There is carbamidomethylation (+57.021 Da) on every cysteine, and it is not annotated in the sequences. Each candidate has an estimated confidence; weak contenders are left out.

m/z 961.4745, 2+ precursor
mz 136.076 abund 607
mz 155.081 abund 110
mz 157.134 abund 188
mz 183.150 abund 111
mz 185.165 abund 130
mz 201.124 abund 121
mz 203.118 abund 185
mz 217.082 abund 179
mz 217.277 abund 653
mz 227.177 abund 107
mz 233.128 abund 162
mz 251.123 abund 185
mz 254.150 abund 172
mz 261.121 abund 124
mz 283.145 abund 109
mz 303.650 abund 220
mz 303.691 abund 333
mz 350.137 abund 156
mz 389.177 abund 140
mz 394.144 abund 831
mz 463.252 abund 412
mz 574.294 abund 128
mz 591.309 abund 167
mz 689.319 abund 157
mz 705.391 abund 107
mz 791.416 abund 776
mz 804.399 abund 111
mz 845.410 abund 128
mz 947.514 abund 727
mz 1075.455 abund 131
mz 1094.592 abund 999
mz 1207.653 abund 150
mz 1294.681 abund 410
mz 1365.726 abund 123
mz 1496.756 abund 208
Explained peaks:
463.25: y5
591.31: y6 +Q
791.42: y8 +SI
947.51: y10 +GV
1094.59: y11 +F
1207.65: y12 +I
1294.68: y13 +S
1365.73: y14 +A
394.14: b3 +FMD
574.29: y6-NH3
251.12: a2
201.12: int(SI)
350.14: int(DYA)
136.08: imm(Y)
Match: FMDYASIFGVSIQGTASK
Certainty: almost certain, 99%
Precursor error: +2.8 ppm | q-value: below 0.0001 | Protein: Ribonuclease R (rnr, A0AAX1K3B3) | Protein positions: 489-506 | Organism: Streptococcus mutans

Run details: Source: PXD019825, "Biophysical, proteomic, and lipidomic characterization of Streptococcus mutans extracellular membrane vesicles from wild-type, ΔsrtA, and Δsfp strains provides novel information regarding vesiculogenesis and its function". The sample originates from Streptococcus mutans serotype C. Conditions of this sample: material: cytoplasmic membrane; medium: Terleckyj defined medium; genotype: wild type. Digestion enzyme: trypsin. Analysis was carried out on Q Exactive HF.